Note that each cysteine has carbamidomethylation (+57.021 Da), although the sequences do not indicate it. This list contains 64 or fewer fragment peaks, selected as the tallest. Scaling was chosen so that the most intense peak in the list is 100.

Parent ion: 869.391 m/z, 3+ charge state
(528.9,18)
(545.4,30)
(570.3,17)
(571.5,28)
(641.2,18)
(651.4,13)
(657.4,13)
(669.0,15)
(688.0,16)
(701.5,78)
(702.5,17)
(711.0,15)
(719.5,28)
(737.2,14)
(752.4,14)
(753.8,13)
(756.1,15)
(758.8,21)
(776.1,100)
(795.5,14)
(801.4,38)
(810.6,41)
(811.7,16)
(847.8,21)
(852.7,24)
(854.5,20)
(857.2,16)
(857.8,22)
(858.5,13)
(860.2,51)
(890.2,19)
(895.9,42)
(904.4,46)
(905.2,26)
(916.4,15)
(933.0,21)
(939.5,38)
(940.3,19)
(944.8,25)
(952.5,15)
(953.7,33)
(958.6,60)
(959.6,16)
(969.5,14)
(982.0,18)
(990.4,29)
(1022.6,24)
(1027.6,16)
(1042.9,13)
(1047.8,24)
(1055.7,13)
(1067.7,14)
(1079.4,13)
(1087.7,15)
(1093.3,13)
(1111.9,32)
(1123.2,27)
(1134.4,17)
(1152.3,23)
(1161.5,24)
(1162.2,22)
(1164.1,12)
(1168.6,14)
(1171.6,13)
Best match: REPGGGGGGS(ph)GGGAGGGDDLSGLGVEQLR
Certainty: very high
PTMs: phosphorylation on S10
Calculated mass: 2605.1518 Da
Intensity explained: 35%
Bond coverage: 8 of 28
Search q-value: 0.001
Observed mass: 2605.151 Da
Order not fixed by the main ion series: R1-G5, G6-G12, G13-A14, G15-D18, D19-L20, S21-L23, E26-R29
Assigned peaks: {"y4": 545.4, "y6 +GV": 701.5, "y9 +SGL": 958.6, "y15²⁺": 737.2, "y17²⁺ +GA": 801.4, "y24²⁺": 1055.7, "b14": 1134.4, "b18²⁺": 711.0, "b23²⁺": 953.7, "b24²⁺ +G": 982.0, "b19-H3PO4²⁺": 719.5, "b20-H3PO4²⁺": 776.1, "b23-H3PO4²⁺": 904.4, "b8-NH3 or y12²⁺": 651.4, "y6 M+1": 702.5, "y9 M+1": 959.6}

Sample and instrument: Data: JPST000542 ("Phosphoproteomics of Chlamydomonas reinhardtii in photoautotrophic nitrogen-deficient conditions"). Sample conditions: organism: Chlamydomonas reinhardtii; material: cells; genotype: wild type; medium: photoautotrophic, nitrogen-deficient, air with 5% CO2. Protease: trypsin. Instrument used: LTQ Orbitrap. MS2 resolution: low (0.5 m/z tolerance).